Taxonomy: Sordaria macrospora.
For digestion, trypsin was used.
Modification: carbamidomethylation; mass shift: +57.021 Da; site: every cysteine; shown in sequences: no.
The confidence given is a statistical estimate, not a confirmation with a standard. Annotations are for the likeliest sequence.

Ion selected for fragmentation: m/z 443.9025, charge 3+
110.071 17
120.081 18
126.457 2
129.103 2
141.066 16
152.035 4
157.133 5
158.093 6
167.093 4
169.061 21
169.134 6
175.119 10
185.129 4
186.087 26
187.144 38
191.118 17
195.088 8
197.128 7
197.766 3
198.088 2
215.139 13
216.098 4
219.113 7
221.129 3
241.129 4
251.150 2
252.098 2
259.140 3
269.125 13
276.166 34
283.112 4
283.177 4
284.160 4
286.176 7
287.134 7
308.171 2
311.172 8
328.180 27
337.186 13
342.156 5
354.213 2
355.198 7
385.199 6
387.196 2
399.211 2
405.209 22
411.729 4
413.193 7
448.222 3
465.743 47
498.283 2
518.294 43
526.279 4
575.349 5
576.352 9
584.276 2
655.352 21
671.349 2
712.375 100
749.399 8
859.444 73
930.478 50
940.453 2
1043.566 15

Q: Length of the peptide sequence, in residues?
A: It contains 12 residues.

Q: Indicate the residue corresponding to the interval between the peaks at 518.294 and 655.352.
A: Gap 137.058: histidine (H), residue mass 137.059.

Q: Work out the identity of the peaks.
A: y1 +R at 175.119 | y2 +T at 276.166 | y3 +E at 405.209 | y4 +I at 518.294 | y5 +H at 655.352 | y5^2+ at 328.180 | y6 +G at 712.375 | y7 +F at 859.444 | y8 +A at 930.478 | y8^2+ at 465.743 | y9 +I at 1043.566 | b2 +AN at 186.087 | b3 +T at 287.134 | y3-18 at 387.196 | b2-17 at 169.061 | b3-18 at 269.125 | a2 at 158.093 | a3 at 259.140 | int. IA-28 at 157.133 | int. GH-28 at 167.093 | int. IA at 185.129 | int. TI-28 at 187.144 | int. AF-28 at 191.118 | int. GH at 195.088 | int. TI-18 at 197.128 | int. NT-18 at 198.088 | int. TI at 215.139 | int. NT at 216.098 | int. AF at 219.113 | int. HI at 251.150 | int. TIA at 286.176 | int. GHI at 308.171 | int. FGH at 342.156 | int. AFGH at 413.193 | Imm-H at 110.071 | Imm-F at 120.081

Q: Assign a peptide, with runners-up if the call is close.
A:
1. ANTIAFGHIETR (99%)

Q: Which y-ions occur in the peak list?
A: y1, y2, y3, y4, y5, y6, y7, y8 and y9.